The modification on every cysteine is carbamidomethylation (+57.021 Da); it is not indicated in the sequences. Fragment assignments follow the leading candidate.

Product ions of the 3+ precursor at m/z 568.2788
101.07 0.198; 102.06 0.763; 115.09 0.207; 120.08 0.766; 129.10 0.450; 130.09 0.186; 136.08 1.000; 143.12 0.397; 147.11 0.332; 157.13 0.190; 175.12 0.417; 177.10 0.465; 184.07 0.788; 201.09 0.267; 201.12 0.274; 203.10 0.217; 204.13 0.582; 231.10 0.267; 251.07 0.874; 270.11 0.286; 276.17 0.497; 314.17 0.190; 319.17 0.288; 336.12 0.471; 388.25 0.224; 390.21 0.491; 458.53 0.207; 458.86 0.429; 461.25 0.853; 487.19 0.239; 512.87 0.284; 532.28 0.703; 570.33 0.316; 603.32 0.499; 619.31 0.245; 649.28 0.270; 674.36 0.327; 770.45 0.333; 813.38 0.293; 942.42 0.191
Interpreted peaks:
y1 +R	175.12
y3 +SG	319.17
y4 +A	390.21
y5 +A	461.25
y6 +A	532.28
y7 +A	603.32
y8 +A	674.36
b2 +TE	231.10
a2	203.10
Imm-Q	101.07
Imm-E	102.06
Leading candidate: TELQEVEAEAAAAASGR
Conf.: 0.99
Mods: none | Formula: C69H115N21O29 | Calculated mass: 1701.8170 Da | Error: -1.4 ppm | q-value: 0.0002 | From protein: Uncharacterized protein (D9Q98_004006, A0A9D4TQY8) | Location: 227-243 | Measured neutral mass: 1701.815 Da | Order taken from the database: T1-E2, L3-E9, S15-G16

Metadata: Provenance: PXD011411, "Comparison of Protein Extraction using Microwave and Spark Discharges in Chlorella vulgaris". In terms of species, the sample is from Chlorella vulgaris. Peptides were produced with trypsin as the protease. Precursors were fragmented using HCD; instrument: Q Exactive.